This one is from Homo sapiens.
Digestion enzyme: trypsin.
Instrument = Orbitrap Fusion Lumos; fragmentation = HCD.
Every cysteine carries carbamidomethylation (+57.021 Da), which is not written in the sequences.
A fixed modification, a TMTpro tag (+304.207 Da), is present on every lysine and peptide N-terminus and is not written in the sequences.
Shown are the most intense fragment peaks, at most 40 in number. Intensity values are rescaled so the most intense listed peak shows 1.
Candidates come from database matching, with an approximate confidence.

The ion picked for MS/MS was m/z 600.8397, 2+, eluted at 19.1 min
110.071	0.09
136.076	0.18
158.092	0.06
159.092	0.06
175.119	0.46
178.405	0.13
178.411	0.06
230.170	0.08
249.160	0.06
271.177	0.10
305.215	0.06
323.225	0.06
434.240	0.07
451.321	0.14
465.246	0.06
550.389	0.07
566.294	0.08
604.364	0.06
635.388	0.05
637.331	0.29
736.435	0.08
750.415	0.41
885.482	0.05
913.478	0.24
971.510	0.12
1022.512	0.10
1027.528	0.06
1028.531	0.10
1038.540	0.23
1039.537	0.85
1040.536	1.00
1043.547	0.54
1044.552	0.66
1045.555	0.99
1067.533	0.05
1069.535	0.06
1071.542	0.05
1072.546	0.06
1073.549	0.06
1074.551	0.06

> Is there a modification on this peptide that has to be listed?
None.

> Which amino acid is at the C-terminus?
Arginine, symbol R.

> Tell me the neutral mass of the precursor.
1199.665 Da, where the mass equals 2 times (m/z − 1.00728).

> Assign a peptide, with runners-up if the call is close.
CTALYLR (near certain, 99%)

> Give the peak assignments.
136.076 imm(Y) | 158.092 y1-NH3 | 175.119 y1 | 271.177 y2-NH3 | 305.215 cleaved tag | 434.240 y3-NH3 | 465.246 b1 | 566.294 b2 | 635.388 y5 | 637.331 b3 | 736.435 y6 | 750.415 b4 | 885.482 a5 | 913.478 b5

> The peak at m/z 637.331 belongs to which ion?
The annotation at m/z 637.331 is b3, which stands for the first 3 residues (CTA), charge 1+.

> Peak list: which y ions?
y1, y5 and y6.

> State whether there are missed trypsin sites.
Missed cleavages: none.